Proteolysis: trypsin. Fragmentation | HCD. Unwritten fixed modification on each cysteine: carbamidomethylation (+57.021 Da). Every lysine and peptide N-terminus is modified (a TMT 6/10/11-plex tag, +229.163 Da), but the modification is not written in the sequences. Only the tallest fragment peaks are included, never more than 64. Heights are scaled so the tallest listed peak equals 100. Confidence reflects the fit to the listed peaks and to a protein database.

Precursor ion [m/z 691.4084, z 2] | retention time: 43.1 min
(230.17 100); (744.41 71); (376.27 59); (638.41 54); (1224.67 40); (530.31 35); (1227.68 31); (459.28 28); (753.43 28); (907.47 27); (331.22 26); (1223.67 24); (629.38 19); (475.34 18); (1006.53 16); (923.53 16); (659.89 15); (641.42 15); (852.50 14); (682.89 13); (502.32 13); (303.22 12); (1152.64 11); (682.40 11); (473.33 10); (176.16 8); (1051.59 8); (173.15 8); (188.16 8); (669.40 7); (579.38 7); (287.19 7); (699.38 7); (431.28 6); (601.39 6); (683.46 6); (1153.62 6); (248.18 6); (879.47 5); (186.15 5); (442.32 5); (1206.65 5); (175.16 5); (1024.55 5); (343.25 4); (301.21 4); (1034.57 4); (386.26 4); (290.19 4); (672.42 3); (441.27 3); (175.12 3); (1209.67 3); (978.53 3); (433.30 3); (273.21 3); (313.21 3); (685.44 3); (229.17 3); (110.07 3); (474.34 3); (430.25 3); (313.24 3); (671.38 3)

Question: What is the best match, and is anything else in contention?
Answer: TQAVDYVK
Match confidence: 99%
Alternative assignments: none

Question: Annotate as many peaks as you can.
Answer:
whole tag: 230.17
a1: 303.22
b1: 331.22
y1: 376.27
a2: 431.28
b2-H2O: 441.27
b2: 459.28
y2: 475.34
a3: 502.32
b3: 530.31
a4: 601.39
b4: 629.38
y3: 638.41
precursor-H2O++: 682.40
precursor-NH3++: 682.89
b5: 744.41
y4: 753.43
y5: 852.50
a6: 879.47
b6: 907.47
y6: 923.53
b7: 1006.53
y7-NH3: 1034.57
y7: 1051.59